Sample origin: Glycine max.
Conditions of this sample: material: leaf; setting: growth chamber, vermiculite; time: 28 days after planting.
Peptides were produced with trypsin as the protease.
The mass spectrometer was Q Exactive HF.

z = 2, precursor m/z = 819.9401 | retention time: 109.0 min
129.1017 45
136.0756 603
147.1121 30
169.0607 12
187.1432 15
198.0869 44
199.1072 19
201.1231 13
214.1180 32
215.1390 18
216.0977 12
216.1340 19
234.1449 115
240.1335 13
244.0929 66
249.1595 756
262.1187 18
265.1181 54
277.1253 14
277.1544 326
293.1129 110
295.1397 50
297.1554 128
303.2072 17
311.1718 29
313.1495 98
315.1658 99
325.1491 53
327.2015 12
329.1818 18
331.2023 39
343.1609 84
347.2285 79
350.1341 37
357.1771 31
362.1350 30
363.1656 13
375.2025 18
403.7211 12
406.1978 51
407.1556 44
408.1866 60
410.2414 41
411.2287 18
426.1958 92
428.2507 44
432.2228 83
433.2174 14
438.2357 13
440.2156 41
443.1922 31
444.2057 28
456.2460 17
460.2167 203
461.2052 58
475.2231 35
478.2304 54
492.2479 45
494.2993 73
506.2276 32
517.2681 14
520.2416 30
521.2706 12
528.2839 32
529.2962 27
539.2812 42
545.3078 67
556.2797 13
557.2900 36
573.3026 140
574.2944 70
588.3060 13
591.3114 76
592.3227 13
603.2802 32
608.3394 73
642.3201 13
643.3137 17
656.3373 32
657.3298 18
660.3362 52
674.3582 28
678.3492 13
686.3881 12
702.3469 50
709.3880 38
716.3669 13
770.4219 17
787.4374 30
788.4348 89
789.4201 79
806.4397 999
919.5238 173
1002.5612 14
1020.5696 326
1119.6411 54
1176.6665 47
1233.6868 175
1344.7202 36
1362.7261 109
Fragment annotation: {"y1": 147.1121, "y2": 234.1449, "y3": 347.2285, "y4": 494.2993, "y5": 608.3394, "y6": 709.3880, "y7": 806.4397, "y7++": 403.7211, "y8": 919.5238, "y9": 1020.5696, "y10": 1119.6411, "y11": 1176.6665, "y12": 1233.6868, "y13": 1362.7261, "b2": 277.1544, "b3": 406.1978, "b5": 520.2416, "y1-H2O": 129.1017, "y2-H2O": 216.1340, "y5-NH3": 591.3114, "y7-H2O": 788.4348, "y7-NH3": 789.4201, "y9-H2O": 1002.5612, "y13-H2O": 1344.7202, "b7-H2O": 702.3469, "a2": 249.1595, "a5": 492.2479, "internal TL-CO": 187.1432, "internal TN-H2O": 198.0869, "internal PT": 199.1072, "internal VT": 201.1231, "internal GGV": 214.1180, "internal TL": 215.1390, "internal TN": 216.0977, "internal EGG": 244.0929, "internal NF": 262.1187, "internal YE-CO": 265.1181, "internal YE": 293.1129, "internal PTN-H2O": 295.1397, "internal PTN": 313.1495, "internal GGVT": 315.1658, "internal EGGV": 343.1609, "internal YEG": 350.1341, "internal TNF": 363.1656, "internal NFL": 375.2025, "internal YEGG": 407.1556, "internal PTNF": 460.2167, "internal PTNFL": 573.3026, "internal PTNFLS": 660.3362, "imm. Y": 136.0756}
Best match: LYEGGVTLPTNFLSK
How sure: 99%
PTMs: none | Formula: C76H119N17O23 | Cleavages seen: 13 of 14 | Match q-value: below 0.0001 | Measured neutral mass: 1637.866 Da | Order not shown by the fragments: L1-Y2